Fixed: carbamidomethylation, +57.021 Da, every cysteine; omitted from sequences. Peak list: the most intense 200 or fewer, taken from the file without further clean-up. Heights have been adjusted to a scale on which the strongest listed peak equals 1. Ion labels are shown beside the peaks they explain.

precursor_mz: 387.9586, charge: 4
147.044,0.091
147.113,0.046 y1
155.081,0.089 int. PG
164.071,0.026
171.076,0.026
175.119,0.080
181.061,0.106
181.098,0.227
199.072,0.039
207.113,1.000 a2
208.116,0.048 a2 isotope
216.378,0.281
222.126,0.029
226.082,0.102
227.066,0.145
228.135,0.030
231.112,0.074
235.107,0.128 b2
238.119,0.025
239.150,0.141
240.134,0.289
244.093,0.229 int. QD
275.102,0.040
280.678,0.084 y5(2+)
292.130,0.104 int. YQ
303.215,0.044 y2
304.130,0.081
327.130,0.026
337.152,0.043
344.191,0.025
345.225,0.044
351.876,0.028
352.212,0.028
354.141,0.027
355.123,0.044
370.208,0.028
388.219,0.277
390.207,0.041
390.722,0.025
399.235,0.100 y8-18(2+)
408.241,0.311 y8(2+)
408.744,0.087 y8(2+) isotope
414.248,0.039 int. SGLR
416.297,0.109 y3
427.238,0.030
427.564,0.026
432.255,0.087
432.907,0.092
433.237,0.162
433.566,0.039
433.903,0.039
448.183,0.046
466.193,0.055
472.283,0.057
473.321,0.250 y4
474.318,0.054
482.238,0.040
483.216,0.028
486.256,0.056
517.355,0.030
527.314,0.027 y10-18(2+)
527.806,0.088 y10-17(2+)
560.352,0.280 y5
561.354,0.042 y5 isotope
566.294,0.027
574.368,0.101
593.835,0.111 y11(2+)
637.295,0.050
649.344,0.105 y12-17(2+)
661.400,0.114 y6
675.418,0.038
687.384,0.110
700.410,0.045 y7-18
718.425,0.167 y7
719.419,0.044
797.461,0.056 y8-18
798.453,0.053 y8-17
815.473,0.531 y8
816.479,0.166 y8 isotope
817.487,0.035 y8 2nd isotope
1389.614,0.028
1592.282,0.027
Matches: {"AYQDQKPGTSGLRK": "99%"}
Modified residues: none; Chemical formula: C66H109N21O22; Error: -0.2 ppm; Explained intensity: 55%; Bond coverage: 10 of 13; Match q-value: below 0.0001; Protein's organism: Bos taurus; Measured neutral mass: 1547.805 Da; Order not shown by the fragments: A1-Y2, D4-K6

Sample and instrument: Organism(s): Bos taurus. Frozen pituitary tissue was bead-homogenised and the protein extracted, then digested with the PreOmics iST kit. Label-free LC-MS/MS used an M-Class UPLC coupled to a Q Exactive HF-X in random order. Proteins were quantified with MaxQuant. The sample: material: anterior pituitary; treatment: high plane of nutrition; time: 21 weeks of age. The proteins underwent trypsin digestion. Dissociation method: HCD.